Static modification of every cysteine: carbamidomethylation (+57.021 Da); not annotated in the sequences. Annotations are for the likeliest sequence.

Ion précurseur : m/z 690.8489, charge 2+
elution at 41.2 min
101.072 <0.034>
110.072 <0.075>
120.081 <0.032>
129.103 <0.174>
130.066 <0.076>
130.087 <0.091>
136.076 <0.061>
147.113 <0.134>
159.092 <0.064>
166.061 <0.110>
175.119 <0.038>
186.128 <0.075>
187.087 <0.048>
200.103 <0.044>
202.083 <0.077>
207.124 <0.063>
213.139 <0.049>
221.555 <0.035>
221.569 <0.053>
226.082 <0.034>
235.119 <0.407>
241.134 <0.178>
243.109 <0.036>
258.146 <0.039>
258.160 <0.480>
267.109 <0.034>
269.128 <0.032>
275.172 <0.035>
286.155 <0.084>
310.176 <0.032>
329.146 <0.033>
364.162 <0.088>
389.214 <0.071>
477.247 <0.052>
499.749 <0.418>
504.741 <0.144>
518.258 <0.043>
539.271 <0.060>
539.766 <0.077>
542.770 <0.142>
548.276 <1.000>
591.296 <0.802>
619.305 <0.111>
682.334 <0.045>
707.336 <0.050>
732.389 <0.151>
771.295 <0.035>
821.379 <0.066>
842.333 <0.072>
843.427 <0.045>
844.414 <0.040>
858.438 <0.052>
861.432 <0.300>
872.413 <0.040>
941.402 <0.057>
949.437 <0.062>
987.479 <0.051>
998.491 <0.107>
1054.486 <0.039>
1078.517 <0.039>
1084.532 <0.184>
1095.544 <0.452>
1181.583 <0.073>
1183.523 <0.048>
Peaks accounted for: 147.113 y1; 275.172 y2; 389.214 y3; 518.258 y4; 619.305 y5; 732.389 y6; 861.432 y7; 998.491 y8; 499.749 y8++; 1095.544 y9; 548.276 y9++; 286.155 b2; 129.103 y1-H2O; 130.087 y1-NH3; 258.146 y2-NH3; 843.427 y7-H2O; 1078.517 y9-NH3; 539.271 y9-H2O++; 539.766 y9-NH3++; 258.160 a2; 682.334 precursor-NH3++; 207.124 int. PH-CO; 235.119 int. PH; 243.109 int. NQ; 267.109 int. HE; 364.162 int. PHE; 477.247 int. PHEL; 707.336 int. PHELTE; 101.072 immonium Q; 110.072 immonium H; 159.092 immonium W
First choice: WVPHELTENQK
Chance of being right: 99%
Alternatives: nothing close
Matched intensity: 63%
Protein: Histone-lysine N-methyltransferase SETMAR (SETMAR, Q53H47)
Residues: 459-469
Residues whose order the peaks leave open: W1-V2
Probable second peptide in the scan: SNPPEFTQTAYK (2+), giving 202.083 b2; 310.176 y2; 858.438 y7; 987.479 y8; 1084.532 y9; 1181.583 y10

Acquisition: Species of origin: Homo sapiens. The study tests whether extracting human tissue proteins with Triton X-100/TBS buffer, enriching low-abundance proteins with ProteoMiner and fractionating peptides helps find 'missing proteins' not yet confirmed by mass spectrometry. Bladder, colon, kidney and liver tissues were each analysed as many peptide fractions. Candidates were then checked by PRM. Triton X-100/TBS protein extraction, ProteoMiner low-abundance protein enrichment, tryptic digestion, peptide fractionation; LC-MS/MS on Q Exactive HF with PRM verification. Conditions of this sample: material: bladder tissue; method: LC-MS/MS, Q Exactive HF. The digestion used trypsin. Precursor fragmentation: HCD.